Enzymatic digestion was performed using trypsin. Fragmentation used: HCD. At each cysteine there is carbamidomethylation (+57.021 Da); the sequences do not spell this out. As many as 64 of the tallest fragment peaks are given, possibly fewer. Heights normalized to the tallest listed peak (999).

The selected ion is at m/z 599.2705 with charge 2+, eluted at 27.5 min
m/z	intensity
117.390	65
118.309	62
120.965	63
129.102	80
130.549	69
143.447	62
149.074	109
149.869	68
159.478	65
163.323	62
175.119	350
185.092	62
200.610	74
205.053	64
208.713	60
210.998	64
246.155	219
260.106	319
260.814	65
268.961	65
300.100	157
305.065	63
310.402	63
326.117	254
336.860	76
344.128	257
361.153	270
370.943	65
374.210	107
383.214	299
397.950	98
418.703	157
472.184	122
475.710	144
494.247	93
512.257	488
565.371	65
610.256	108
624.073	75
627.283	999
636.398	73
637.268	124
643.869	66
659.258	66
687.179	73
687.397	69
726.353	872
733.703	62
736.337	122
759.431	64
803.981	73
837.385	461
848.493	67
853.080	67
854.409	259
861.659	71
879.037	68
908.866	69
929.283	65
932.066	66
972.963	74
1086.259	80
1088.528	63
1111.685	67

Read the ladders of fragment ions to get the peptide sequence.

Precursor at m/z 599.2705 and 2+, hence neutral mass 1196.526 Da.

y series, reading in from the C-terminus, initial value water plus a proton (19.018):
y1 175.119: +156.101 = R
y2 246.155: +71.036 = A
y3 383.214: +137.059 = H
y4 512.257: +129.043 = E
y5 627.283: +115.026 = D
y6 726.353: +99.070 = V
y7 854.409: +128.056 = Q
From the end of the y ladder to the whole peptide (MH+): 343.12 = an unassigned stretch

The b ions, taken from the N-terminus, build up from a proton (1.007):
b ion 344.128: +343.121 = an unassigned stretch
b ion 472.184: +128.056 = Q

Reading, N- to C-terminus: [343.121 Da]QVDEHAR (unresolved stretches are given as masses).

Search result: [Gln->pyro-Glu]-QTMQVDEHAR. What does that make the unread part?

[Gln->pyro-Glu]-QTM weighs 343.120, for the gap of 343.121.
Whole peptide: calculated 1196.524 Da, measured 1196.526.

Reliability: high
What each peak is: 175.119 is y1 | 246.155 is y2 | 383.214 is y3 | 512.257 is y4 | 627.283 is y5 | 726.353 is y6 | 854.409 is y7 | 344.128 is b3 | 472.184 is b4 | 494.247 is y4-18 | 610.256 is y5-17 | 837.385 is y7-17 | 418.703 is y7-18(2+) | 326.117 is b3-18 | 185.092 is a2 | 260.106 is internal MQ | 361.153 is internal TMQ